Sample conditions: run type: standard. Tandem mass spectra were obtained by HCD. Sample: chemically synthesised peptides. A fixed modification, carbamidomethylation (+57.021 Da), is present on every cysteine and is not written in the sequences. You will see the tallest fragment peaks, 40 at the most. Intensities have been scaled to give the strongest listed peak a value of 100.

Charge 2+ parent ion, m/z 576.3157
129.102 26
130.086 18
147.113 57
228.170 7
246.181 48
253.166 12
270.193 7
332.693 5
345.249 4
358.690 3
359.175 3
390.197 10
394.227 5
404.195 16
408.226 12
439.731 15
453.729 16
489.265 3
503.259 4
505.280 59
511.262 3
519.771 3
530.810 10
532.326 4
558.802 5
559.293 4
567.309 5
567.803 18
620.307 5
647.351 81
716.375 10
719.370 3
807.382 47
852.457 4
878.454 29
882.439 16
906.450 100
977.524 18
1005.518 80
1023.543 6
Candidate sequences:
- LRYVDCVVK (prob. 99%)
Chemical formula: C51H86N14O14S; Calculated mass: 1150.6169 Da; Error: -0.0 ppm; Bonds covered: 8 of 8; Observed mass: 1150.617 Da; Residues the ladder does not order: none
Interpreted peaks: [(129.102, "y_1-18"), (130.086, "y_1-17"), (147.113, "y_1"), (228.170, "y_2-18"), (246.181, "y_2"), (253.166, "b_2-17"), (270.193, "b_2"), (345.249, "y_3"), (359.175, "int. CVV"), (404.195, "b_6^2+"), (453.729, "b_7^2+"), (503.259, "b_8^2+"), (505.280, "y_4"), (511.262, "y_8-17^2+"), (519.771, "y_8^2+"), (532.326, "b_4"), (567.309, "prec-18^2+"), (567.803, "prec-17^2+"), (620.307, "y_5"), (647.351, "b_5"), (719.370, "y_6"), (807.382, "b_6"), (878.454, "a_7"), (882.439, "y_7"), (906.450, "b_7"), (977.524, "a_8"), (1005.518, "b_8")]